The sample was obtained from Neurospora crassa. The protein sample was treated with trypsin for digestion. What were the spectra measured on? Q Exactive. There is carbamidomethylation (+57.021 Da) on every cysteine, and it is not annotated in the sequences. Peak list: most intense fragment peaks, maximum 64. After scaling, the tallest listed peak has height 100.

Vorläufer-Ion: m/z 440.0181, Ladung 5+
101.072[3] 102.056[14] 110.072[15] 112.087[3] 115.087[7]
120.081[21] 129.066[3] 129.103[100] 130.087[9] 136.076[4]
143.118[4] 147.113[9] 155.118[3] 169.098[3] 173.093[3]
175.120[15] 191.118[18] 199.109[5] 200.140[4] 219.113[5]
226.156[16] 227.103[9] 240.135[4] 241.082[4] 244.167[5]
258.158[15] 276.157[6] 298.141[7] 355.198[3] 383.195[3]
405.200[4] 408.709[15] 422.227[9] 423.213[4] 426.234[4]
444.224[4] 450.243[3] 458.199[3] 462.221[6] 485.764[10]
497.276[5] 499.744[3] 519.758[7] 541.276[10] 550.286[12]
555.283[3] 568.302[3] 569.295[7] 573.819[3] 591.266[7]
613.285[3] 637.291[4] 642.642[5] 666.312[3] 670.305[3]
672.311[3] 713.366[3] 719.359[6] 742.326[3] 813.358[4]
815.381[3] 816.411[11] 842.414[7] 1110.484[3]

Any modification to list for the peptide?
No, none to report.

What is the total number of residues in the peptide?
Residues: 20.

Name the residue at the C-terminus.
It is lysine (K).

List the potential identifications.
AAKPEAPKEEEEAPKEGEEK
Posterior probability: 99%

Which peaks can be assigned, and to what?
[(102.056, "Imm-E"), (115.087, "a2+"), (129.103, "y1-H2O+"), (130.087, "y1-NH3+"), (147.113, "y1+"), (240.135, "b5-H2O++"), (276.157, "y2+"), (298.141, "int. PEA"), (355.198, "int. KPE"), (405.200, "y3+"), (408.709, "y7++"), (426.234, "int. AKPE"), (444.224, "y8++"), (462.221, "y4+"), (497.276, "b5+"), (499.744, "y9-H2O++"), (568.302, "b6+"), (591.266, "y5+"), (613.285, "int. PKEEE"), (642.642, "y17+++"), (670.305, "int. PKEGEE"), (719.359, "y6+"), (742.326, "int. PKEEEE"), (816.411, "y7+")]

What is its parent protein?
threonine--tRNA ligase (NCU02380, V5IKE8), residues 596 to 615.

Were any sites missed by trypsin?
2, located after K8 and K15.

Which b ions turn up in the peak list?
b5 and b6.